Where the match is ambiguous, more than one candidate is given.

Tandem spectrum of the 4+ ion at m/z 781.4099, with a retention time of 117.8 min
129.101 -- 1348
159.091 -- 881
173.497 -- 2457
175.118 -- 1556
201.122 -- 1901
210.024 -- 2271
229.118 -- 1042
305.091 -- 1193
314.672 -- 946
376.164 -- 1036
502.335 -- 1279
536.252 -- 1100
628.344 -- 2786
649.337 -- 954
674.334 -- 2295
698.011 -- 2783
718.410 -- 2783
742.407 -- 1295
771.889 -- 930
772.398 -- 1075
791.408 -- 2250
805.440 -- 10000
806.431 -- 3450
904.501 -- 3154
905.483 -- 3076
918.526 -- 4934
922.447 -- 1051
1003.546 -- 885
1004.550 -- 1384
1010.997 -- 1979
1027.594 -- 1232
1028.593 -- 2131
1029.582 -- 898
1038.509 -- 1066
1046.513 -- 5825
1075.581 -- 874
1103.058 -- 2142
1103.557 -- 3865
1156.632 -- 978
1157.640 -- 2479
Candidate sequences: {"DLLSNKAPEKPMHDVSSGNALLSSETILR": "90%"}
PTMs: none
Monoisotopic mass: 3121.6078 Da
Precursor mass error: +0.9 ppm
Share of listed intensity explained: 54%
Protein match: SH3 domain-containing kinase-binding protein 1 (Sh3kbp1, Q8R550)
Taxon: Mus musculus
Order taken from the database: D1-L2, L3-A7, P8-N19, S24-E25, T26-L28
Annotation:
- 175.118: y1
- 201.122: a2
- 229.118: b2
- 502.335: y4
- 628.344: y12-H2O++
- 674.334: b19+++
- 698.011: b20+++
- 718.410: y6
- 742.407: b7
- 805.440: y7
- 918.526: y8
- 1010.997: b19++
- 1046.513: b20++
- 1103.058: b21++
- 1103.557: b21++ 13C

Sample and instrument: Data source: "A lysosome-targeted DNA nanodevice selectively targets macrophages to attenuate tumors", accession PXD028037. Derived from Mus musculus. The protein sample was treated with trypsin for digestion. MS instrument: Orbitrap Fusion Lumos | fragmentation: HCD.